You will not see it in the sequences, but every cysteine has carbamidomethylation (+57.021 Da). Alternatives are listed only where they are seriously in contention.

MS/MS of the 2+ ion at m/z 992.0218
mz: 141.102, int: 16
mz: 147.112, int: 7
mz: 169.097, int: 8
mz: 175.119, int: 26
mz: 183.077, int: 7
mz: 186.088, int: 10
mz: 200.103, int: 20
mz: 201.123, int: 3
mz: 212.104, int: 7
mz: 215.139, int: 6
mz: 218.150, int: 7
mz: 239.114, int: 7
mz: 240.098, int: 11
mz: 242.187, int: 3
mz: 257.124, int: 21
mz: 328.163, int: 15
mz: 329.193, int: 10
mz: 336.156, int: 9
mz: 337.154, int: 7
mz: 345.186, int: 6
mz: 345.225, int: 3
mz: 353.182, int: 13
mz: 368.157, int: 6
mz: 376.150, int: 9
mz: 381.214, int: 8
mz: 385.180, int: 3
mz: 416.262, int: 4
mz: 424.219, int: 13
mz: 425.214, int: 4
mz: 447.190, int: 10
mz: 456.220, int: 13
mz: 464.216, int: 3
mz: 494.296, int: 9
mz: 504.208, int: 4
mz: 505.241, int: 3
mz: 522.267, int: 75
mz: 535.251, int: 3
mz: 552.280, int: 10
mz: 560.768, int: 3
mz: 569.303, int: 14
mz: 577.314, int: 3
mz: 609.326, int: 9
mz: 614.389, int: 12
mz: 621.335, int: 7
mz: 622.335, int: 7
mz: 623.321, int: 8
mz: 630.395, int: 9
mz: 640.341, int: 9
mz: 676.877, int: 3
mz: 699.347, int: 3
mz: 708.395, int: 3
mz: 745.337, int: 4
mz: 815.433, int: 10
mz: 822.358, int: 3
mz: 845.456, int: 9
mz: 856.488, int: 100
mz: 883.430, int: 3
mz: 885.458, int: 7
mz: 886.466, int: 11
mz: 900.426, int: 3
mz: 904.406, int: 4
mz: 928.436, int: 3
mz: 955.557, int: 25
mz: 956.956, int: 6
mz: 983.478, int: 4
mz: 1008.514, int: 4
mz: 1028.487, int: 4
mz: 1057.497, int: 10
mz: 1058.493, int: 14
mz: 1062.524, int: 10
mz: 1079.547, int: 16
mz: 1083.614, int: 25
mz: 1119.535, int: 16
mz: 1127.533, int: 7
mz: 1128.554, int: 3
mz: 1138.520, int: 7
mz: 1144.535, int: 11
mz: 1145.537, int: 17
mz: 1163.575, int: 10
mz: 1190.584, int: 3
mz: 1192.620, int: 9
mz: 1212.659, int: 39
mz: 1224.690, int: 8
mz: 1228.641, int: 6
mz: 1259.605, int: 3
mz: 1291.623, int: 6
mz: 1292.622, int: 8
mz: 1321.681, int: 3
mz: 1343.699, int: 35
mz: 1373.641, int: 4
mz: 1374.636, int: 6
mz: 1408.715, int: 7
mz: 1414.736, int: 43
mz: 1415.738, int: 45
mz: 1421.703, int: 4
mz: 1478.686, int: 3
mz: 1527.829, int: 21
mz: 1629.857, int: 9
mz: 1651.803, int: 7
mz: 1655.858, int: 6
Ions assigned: 175.12 is y1 +R; 345.23 is y3 +AV; 416.26 is y4 +A; 630.40 is y6 +TL; 856.49 is y8 +PE; 955.56 is y9 +V; 1083.61 is y10 +Q; 1212.66 is y11 +E; 1343.70 is y12 +M; 1414.74 is y13 +A; 1527.83 is y14 +L; 200.10 is b2 +AQ; 328.16 is b3 +Q; 456.22 is b4 +Q; 569.30 is b5 +L; 640.34 is b6 +A; 900.43 is b8 +ME; 1028.49 is b9 +Q; 183.08 is b2-NH3; 552.28 is b5-NH3; 622.34 is b6-H2O; 623.32 is b6-NH3; 215.14 is internal TL; 257.12 is internal QQ; 385.18 is internal QQQ; 1415.74 is y13 isotope
First choice: AQQQLAMEQVPETLAAVR, 99%
Modifications: none; Chemical formula: C84H143N25O28S; Precursor error: +1.8 ppm; Matched intensity: 46%; Bonds covered: 13 of 17; Neutral mass: 1982.029 Da; Order not shown by the fragments: A1-Q2, P11-E12, T13-L14, A16-V17

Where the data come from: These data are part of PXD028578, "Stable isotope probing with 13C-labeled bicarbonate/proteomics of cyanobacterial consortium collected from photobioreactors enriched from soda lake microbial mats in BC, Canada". Sample conditions: organism: cyanobacterial consortium (Candidatus Phormidium alkaliphilum with heterotrophic bacteria); material: cell pellet; treatment: 13C-bicarbonate (2% 13C); setting: stirred photobioreactor, 16:8 h light:dark. Digestion was done with trypsin. Instrument: Q Exactive (fragmentation by HCD).